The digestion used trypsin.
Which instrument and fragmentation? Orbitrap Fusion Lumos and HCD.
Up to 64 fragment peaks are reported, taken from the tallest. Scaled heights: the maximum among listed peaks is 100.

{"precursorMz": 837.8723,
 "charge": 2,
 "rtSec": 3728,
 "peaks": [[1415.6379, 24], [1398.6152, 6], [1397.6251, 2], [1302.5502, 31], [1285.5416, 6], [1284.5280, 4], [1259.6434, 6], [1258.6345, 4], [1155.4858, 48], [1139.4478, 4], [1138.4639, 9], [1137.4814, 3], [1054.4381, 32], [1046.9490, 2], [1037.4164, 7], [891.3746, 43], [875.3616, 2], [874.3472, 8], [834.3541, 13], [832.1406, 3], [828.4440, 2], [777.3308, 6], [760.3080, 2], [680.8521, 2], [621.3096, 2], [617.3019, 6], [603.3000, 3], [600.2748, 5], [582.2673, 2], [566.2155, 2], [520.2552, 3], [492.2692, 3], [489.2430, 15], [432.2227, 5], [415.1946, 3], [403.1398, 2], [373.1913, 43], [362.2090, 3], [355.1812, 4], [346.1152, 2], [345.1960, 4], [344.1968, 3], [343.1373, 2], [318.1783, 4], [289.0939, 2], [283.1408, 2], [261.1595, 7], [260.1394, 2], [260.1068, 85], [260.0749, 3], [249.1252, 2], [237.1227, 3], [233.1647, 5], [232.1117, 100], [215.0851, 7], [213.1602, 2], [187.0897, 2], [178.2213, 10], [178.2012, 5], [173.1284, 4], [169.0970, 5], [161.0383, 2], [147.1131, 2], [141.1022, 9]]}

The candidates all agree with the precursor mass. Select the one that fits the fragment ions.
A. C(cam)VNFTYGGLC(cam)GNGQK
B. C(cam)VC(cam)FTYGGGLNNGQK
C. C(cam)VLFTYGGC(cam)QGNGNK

Candidate C. The counts of b and y ions that match are 3 for A, 3 for B and 17 for C.

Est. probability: 99%
Labelled peaks: 147.11 -> y1, 213.16 -> VL internal, 232.11 -> a2, 249.13 -> FT internal, 260.11 -> b2, 261.16 -> y2, 318.18 -> y3, 343.14 -> GNGN internal, 344.20 -> LFT-H2O internal, 345.20 -> a3, 355.18 -> b3-H2O, 362.21 -> LFT internal, 373.19 -> b3, 403.14 -> GGC(cam)Q internal, 415.19 -> y4-NH3, 432.22 -> y4, 489.24 -> y5, 520.26 -> b4, 600.27 -> y6-NH3, 603.30 -> b5-H2O, 617.30 -> y6, 621.31 -> b5, 760.31 -> y7-NH3, 777.33 -> y7, 834.35 -> y8, 874.35 -> y9-NH3, 891.37 -> y9, 1037.42 -> y10-NH3, 1054.44 -> y10, 1137.48 -> y11-H2O, 1138.46 -> y11-NH3, 1155.49 -> y11, 1302.55 -> y12, 1397.63 -> y13-H2O, 1398.62 -> y13-NH3, 1415.64 -> y13